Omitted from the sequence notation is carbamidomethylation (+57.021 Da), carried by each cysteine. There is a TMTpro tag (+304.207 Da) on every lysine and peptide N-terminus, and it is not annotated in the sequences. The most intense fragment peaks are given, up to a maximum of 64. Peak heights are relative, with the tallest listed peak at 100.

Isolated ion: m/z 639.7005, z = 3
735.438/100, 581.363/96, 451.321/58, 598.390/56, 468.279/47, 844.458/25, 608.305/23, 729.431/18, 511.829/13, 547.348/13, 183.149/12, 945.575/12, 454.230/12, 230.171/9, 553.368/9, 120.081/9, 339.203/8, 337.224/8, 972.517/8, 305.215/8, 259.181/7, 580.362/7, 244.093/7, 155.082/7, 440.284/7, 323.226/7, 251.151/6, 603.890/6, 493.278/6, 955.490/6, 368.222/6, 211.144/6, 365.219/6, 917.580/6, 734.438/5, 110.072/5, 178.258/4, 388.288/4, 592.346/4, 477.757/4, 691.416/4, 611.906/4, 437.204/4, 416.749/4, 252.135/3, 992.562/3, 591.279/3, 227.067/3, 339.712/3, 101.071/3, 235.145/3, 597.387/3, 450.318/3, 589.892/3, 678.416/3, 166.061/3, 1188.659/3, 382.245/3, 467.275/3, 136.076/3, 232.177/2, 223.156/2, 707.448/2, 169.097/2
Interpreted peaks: 451.32 = y1 +K, 598.39 = y2 +F, 729.43 = y3 +M, 365.22 = y3 2+, 844.46 = y4 +D, 972.52 = y5 +Q, 468.28 = b1 +Y, 581.36 = b2 +L, 678.42 = b3 +P, 735.44 = b4 +G, 945.58 = b6 +PL, 1188.66 = b8 +QD, 955.49 = y5-NH3, 477.76 = y5-H2O 2+, 440.28 = a1, 553.37 = a2, 707.45 = a4, 917.58 = a6, 155.08 = int(PG), 183.15 = int(LP-CO), 211.14 = int(LP), 244.09 = int(QD), 252.14 = int(PGP), 339.20 = int(PLQ), 454.23 = int(PLQD), 493.28 = int(PGPLQ), 608.31 = int(PGPLQD), 101.07 = immonium Q, 120.08 = immonium F, 136.08 = immonium Y, 305.22 = intact tag
Best candidate: YLPGPLQDMFK
Confidence: confident, 99%
Alternative assignments: none
PTMs: only the fixed ones
Formula: C78[13C]14H143N15[15N]4O22S
Theoretical neutral mass: 1916.0727 Da
Error: +3.6 ppm
Bond coverage: 9 of 10
Order not shown by the fragments: P5-L6

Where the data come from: In terms of species, the sample is from Mus musculus. Sample details: material: heart. Peptides were generated by digestion with trypsin. These are HCD spectra acquired on Orbitrap Fusion Lumos.